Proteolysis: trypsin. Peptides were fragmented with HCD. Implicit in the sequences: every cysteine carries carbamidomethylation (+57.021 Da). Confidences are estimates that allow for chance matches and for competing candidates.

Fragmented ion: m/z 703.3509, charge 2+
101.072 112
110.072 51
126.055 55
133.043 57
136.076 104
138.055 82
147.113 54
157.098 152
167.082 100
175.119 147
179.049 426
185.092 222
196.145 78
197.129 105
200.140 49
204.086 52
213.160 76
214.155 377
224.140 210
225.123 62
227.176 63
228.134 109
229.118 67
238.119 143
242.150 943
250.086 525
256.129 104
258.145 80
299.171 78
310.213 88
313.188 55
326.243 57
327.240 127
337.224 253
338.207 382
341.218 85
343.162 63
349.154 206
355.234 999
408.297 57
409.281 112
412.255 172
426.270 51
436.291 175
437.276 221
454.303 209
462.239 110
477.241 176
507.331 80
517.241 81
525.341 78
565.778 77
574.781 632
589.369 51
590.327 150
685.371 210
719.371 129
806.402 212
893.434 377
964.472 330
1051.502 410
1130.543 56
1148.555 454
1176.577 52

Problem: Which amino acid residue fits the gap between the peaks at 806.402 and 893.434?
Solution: Measured gap 87.032 versus residue mass 87.032: a match to serine (S).

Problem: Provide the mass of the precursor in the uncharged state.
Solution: 1404.687 Da [(m/z − 1.00728) × 2].

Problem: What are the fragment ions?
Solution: {"101.072": "immonium Q", "175.119": "y1", "238.119": "int. PSA-H2O", "256.129": "int. PSA", "258.145": "b3", "343.162": "int. PSAS", "477.241": "y4", "565.778": "y11-H2O 2+", "574.781": "y11 2+", "590.327": "y5", "719.371": "y6", "806.402": "y7", "893.434": "y8", "964.472": "y9", "1051.502": "y10", "1130.543": "y11-H2O", "1148.555": "y11"}

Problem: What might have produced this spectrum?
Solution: SGLPSASSELSQSR
Chance of being right: 0.99

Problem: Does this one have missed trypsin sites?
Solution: It has none.